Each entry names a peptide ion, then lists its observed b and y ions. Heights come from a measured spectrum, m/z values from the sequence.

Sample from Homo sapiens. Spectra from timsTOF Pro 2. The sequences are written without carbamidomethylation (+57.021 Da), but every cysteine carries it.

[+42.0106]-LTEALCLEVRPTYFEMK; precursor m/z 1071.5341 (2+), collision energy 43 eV
(407.196,267) (y3) / (730.344,282) (b6) / (843.428,27) (b7) / (1071.529,1000) (y8) / (1071.539,429) (b9) / (1299.640,105) (y10)

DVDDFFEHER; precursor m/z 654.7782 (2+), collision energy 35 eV
(441.220,583) (y3) / (445.157,533) (b4) / (570.263,733) (y4) / (592.225,467) (b5) / (717.331,1000) (y5) / (739.293,217) (b6) / (864.400,375) (y6) / (979.427,400) (y7) / (1005.395,292) (b8) / (1094.454,450) (y8)

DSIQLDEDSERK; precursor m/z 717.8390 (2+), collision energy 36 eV
(432.257,945) (y3) / (444.209,918) (b4) / (519.289,411) (y4) / (557.293,726) (b5) / (634.315,589) (y5) / (672.320,835) (b6) / (763.358,671) (y6) / (878.385,630) (y7) / (916.389,137) (b8) / (991.469,671) (y8) /
(1119.528,1000) (y9) / (1232.612,712) (y10)

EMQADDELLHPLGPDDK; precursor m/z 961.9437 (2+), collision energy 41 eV
(389.149,788) (b3) / (575.213,621) (b5) / (644.325,651) (y6) / (741.378,803) (y7) / (819.283,864) (b7) / (878.437,955) (y8) / (991.521,667) (y9) / (1045.451,333) (b9) / (1104.605,591) (y10) / (1182.510,758) (b10) /
(1233.647,1000) (y11) / (1392.646,651) (b12) / (1534.738,273) (y14) / (1661.748,500) (b15)

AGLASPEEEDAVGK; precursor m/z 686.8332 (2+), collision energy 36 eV
(242.150,1000) (b3) / (747.352,752) (y7) / (876.395,85) (y8) / (973.447,156) (y9) / (1060.479,149) (y10) / (1070.464,447) (b11) / (1131.516,220) (y11)

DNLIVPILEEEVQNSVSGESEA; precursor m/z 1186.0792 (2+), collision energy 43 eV
(230.077,854) (b2) / (306.130,345) (y3) / (343.161,709) (b3) / (456.245,673) (b4) / (492.194,345) (y5) / (555.314,1000) (b5) / (579.226,345) (y6) / (652.366,318) (b6) / (678.294,464) (y7) / (765.326,736) (y8) /
(765.451,473) (b7) / (878.535,373) (b8) / (879.369,582) (y9) / (1007.428,82) (y10) / (1007.577,655) (b9) / (1136.620,391) (b10) / (1235.539,591) (y12) / (1364.731,391) (b12) / (1492.789,473) (b13) / (1493.624,382) (y14) /
(1606.708,473) (y15) / (1606.832,527) (b14)

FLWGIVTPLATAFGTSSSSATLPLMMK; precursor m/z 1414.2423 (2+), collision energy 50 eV
(409.194,789) (y3) / (504.261,1000) (b4) / (617.345,901) (b5) / (619.331,225) (y5) / (716.413,437) (b6) / (732.415,831) (y6) / (817.461,944) (b7) / (833.462,296) (y7) / (1165.596,366) (y11)

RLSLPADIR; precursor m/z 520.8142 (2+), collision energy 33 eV
(270.192,906) (b2) / (288.203,708) (y2) / (357.224,646) (b3) / (403.230,219) (y3) / (567.361,438) (b5) / (684.404,1000) (y6) / (866.509,198) (b8) / (884.520,448) (y8)

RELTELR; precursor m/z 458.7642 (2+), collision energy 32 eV
(288.203,1000) (y2) / (399.235,459) (b3) / (417.246,275) (y3) / (500.283,653) (b4) / (518.293,684) (y4) / (629.325,582) (b5) / (631.377,561) (y5) / (742.409,245) (b6) / (760.420,612) (y6)

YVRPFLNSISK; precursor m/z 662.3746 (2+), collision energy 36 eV
(234.145,469) (y2) / (263.139,513) (b2) / (419.240,1000) (b3) / (434.261,644) (y4) / (548.304,896) (y5) / (661.388,426) (y6) / (663.361,522) (b5) / (776.445,748) (b6) / (890.488,870) (b7) / (905.509,826) (y8) /
(977.520,748) (b8) / (1061.610,748) (y9) / (1090.604,313) (b9) / (1160.679,661) (y10) / (1177.636,244) (b10)

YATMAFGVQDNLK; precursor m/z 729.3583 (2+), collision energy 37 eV
(235.108,296) (b2) / (336.155,1000) (b3) / (374.240,564) (y3) / (489.267,274) (y4) / (538.233,212) (b5) / (617.325,357) (y5) / (716.394,458) (y6) / (773.415,933) (y7) / (920.484,581) (y8) / (991.521,391) (y9) /
(1122.561,307) (y10) / (1223.609,218) (y11) / (1294.646,296) (y12)

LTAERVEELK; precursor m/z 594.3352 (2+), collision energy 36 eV
(260.197,714) (y2) / (518.282,242) (y4) / (571.320,681) (b5) / (670.388,264) (b6) / (799.431,626) (b7) / (928.473,1000) (b8) / (973.531,472) (y8) / (1041.557,396) (b9) / (1074.579,505) (y9)